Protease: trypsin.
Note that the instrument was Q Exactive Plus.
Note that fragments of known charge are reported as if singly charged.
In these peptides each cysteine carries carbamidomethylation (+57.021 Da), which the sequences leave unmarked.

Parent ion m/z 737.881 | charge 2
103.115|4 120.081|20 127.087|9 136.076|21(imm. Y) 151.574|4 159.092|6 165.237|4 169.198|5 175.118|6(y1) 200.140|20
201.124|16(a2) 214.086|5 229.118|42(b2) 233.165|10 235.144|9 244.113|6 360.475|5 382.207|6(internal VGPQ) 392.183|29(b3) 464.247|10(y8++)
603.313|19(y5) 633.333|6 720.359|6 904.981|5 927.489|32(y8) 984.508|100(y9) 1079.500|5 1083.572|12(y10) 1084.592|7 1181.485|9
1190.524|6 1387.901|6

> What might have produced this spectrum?
  VEYVGPQVGEELR (99%)

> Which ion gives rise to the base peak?
m/z 984.508 is identified as y9, representing the last 9 residues (GPQVGEELR), charge 1+.

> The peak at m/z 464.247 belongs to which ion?
The ion observed at m/z 464.247 is y8++. It represents the last 8 residues (PQVGEELR), charge 2+.